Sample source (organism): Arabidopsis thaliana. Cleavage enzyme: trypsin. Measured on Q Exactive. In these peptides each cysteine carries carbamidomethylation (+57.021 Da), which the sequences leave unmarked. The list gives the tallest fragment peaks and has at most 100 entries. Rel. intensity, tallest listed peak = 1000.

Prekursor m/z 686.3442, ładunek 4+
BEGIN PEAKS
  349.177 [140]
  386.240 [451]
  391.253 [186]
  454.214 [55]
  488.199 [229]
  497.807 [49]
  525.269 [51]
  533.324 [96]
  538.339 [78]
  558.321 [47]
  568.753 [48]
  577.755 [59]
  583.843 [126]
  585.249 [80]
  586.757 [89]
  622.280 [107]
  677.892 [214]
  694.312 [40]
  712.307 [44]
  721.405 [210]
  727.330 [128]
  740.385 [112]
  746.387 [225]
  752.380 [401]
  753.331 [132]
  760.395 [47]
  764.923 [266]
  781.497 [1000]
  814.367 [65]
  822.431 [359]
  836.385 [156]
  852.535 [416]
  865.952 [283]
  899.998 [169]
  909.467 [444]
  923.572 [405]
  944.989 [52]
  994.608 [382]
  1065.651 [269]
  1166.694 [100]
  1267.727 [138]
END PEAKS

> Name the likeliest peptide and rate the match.
AAEDTPPATASSDSSSTTAAAAPAKVPAAK, probability 0.99

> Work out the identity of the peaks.
781.497 y8; 386.240 y4; 909.467 y20++; 852.535 y9; 923.572 y10; 752.380 y25+++; 994.608 y11; 822.431 y18++; 865.952 y19++; 1065.651 y12; 764.923 y17++; 488.199 b5; 677.892 y15++; 721.405 y16++; 391.253 y8++; 836.385 b9-H2O; 1267.727 y14; 753.331 b8; 583.843 y13++; 1166.694 y13; 533.324 y12++; 585.249 b6; 944.989 y21++; 525.269 internal PPATAS; 497.807 y11++